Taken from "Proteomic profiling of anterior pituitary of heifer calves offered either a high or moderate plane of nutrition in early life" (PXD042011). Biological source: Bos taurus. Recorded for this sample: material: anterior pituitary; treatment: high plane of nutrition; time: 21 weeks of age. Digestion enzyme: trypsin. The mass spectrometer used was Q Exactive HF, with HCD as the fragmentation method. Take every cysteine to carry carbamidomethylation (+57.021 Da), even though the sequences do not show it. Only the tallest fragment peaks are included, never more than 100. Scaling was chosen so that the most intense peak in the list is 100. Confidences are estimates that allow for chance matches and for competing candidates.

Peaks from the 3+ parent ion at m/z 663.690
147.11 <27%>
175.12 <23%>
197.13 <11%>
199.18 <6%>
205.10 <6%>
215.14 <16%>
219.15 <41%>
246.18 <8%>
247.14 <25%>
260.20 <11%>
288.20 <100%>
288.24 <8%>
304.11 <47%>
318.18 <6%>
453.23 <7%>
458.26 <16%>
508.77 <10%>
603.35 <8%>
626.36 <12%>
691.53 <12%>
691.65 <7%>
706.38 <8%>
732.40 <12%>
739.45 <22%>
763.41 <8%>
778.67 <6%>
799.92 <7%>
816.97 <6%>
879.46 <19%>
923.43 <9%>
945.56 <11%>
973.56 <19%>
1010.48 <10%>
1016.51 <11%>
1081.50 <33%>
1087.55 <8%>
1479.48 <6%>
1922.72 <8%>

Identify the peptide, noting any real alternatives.
#1 RVPATTLYAHFEQTNIK	0.99

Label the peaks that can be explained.
mz,ion
147.11,y1
260.20,y2
458.26,y4-NH3
508.77,y8 2+
603.35,y5
626.36,b6
732.40,y6
739.45,b7
799.92,b14-NH3 2+
879.46,y7
973.56,b9
1016.51,y8
1087.55,y9